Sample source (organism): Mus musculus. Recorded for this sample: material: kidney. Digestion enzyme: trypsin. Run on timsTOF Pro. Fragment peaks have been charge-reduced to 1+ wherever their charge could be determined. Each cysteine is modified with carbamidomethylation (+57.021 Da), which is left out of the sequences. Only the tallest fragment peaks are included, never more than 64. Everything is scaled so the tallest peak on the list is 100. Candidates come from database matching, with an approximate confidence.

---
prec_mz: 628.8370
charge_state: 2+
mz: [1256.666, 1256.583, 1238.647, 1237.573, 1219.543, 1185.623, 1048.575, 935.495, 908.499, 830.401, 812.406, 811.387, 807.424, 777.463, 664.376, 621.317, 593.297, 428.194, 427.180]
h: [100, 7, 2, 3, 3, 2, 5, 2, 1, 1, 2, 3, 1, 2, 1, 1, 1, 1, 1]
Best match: AHLQK(+86.04)LMSDK
Confidence in the match: 0.40
Not ruled out: none in contention
Measured neutral mass: 1255.659 Da
Fragment matches: y5 (593.297) | b5 (664.376) | b6 (777.463) | y6 (807.424) | b7 (908.499) | y7 (935.495) | y8 (1048.575) | y9 (1185.623) | p (1256.666)